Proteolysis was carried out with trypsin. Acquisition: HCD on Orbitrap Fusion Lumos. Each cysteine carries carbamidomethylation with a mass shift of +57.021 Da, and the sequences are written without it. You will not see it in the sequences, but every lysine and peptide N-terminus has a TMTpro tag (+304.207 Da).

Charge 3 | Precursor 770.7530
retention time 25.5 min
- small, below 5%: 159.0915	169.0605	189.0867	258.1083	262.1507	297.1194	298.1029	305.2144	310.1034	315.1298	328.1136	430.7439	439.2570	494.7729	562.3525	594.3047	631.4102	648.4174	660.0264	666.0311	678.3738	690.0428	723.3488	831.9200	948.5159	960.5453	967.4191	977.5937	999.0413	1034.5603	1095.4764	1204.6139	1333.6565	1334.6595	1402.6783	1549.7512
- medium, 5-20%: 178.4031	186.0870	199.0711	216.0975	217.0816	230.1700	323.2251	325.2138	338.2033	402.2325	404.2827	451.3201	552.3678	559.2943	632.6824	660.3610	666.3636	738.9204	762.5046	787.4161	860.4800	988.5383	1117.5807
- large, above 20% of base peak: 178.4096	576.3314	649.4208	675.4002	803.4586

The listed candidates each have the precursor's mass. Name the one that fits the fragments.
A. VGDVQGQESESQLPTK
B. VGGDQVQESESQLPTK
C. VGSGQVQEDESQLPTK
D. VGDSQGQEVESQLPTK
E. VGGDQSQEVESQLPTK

It is A, VGDVQGQESESQLPTK. How many b and y ions does each candidate match? 15 for A, 12 for B, 10 for C, 10 for D and 9 for E.

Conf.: 99%
Peak labels: QG internal (186.0870); ES-CO internal (189.0867); ES-H2O internal (199.0711); SQ internal (216.0975); ES internal (217.0816); QE internal (258.1083); GQE-H2O internal (297.1194); tag ion (305.2144); GQE internal (315.1298); y3++ (325.2138); b1+ (404.2827); y1+ (451.3201); y2+ (552.3678); b3+ (576.3314); y3-H2O+ (631.4102); y3+ (649.4208); b4+ (675.4002); y4+ (762.5046); b5+ (803.4586); b6+ (860.4800); a7+ (960.5453); y6+ (977.5937); b7+ (988.5383); b8+ (1117.5807); b9+ (1204.6139); b10+ (1333.6565); b10+ isotope (1334.6595); b11-H2O+ (1402.6783)